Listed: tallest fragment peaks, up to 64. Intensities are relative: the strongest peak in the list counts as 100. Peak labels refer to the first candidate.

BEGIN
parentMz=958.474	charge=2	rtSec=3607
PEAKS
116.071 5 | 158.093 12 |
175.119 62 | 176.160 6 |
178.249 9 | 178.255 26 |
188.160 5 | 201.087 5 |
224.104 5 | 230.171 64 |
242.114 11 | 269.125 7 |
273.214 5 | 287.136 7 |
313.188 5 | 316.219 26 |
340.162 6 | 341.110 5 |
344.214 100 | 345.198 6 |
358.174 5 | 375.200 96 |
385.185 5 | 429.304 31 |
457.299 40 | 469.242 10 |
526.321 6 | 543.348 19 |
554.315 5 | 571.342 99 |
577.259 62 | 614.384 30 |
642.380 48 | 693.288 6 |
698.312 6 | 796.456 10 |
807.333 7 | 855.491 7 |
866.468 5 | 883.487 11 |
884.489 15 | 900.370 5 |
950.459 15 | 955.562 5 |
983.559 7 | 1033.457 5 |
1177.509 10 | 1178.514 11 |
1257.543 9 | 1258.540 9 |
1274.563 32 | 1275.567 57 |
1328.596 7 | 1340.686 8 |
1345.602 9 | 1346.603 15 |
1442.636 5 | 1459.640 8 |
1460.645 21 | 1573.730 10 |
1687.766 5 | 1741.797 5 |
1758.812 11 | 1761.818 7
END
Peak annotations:
ion	m/z
y1-NH3+	158.093
y1+	175.119
internal-AE	201.087
internal-PGS-H2O	224.104
whole tag	230.171
internal-PGS	242.114
y2-NH3+	287.136
a1+	316.219
internal-NAPG	340.162
b1+	344.214
y3-NH3+	358.174
y3+	375.200
a2+	429.304
b2+	457.299
internal-PGSVQ	469.242
a3+	543.348
b3-NH3+	554.315
b3+	571.342
y5+	577.259
a4+	614.384
b4+	642.380
b6+	796.456
a7+	855.491
b7+	883.487
y9+	1033.457
y11+	1177.509
y11+ iso1	1178.514
y12-NH3+	1257.543
y12-NH3+ iso1	1258.540
y12+	1274.563
y13+	1345.602
y14+	1459.640
First choice: (tmt)-NLNAPGSVQNDSDAER
Estimated probability: 99%
Modified residues: a TMT 6/10/11-plex tag on the N-terminus
Molecular formula: C74[13C]4H127N24[15N]O31
Calculated mass: 1914.9234 Da
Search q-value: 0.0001
From protein: Uncharacterized protein (Dhaf_3035, B8FZZ7)
Location: 426-441
Protein's organism: Desulfitobacterium hafniense

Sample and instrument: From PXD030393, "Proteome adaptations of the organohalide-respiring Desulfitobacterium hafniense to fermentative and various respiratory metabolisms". Organism of origin: Desulfitobacterium hafniense DCB-2. Sample details: strain: DCB-2; material: cells; extract: OFF-Gel peptide fraction; fraction: 01. Proteolytic enzyme: trypsin. The spectra come from Orbitrap Fusion Lumos, and fragmentation was by HCD.